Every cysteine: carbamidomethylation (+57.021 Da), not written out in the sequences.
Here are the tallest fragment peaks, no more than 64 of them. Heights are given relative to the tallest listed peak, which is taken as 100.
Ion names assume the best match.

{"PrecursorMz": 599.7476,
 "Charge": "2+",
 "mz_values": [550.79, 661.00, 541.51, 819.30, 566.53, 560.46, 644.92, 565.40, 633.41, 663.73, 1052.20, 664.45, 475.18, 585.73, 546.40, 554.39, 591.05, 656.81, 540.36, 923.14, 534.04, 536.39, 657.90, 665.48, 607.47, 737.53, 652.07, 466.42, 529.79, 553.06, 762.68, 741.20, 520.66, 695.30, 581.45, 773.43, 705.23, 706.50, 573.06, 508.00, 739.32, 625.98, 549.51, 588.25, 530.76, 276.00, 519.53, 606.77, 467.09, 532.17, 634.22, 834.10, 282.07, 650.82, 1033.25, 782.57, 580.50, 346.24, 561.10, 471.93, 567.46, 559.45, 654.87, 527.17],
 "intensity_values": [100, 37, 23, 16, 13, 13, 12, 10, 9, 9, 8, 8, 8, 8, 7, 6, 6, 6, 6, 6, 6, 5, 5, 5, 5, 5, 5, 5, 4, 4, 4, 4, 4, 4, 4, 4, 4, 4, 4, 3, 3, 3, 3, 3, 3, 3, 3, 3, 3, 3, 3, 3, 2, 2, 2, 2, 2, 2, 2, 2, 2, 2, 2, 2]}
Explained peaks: y2 +EK at 276.00, y5 +EDL at 633.41, y7 +GE at 819.30, b6 at 695.30, b8 +DL at 923.14, b9 +E at 1052.20, b3-H3PO4 at 282.07, parent-H3PO4 2+ at 550.79, y5 M+1 at 634.22
Top hit: [+42.0106]-GS[+79.9663]LGEEDLEK
Probability correct: 98%
Mods: acetylation on the N-terminus and phosphorylation on S2
Elemental formula: C46H76N11O24P
Calculated monoisotopic mass: 1197.4802 Da
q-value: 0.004
Neutral mass: 1197.481 Da
Order taken from the database: G1-L3, G4-E5, D7-L8

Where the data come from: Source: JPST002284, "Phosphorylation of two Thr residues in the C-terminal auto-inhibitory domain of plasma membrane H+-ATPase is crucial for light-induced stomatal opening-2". Taxonomy: Arabidopsis thaliana. Sample details: material: guard cell protoplasts; extract: phosphopeptide enrichment (HAMMOC titania). Digestion: trypsin. The peptides were measured on LTQ Orbitrap. Expect fragment mass errors of up to 0.5 m/z.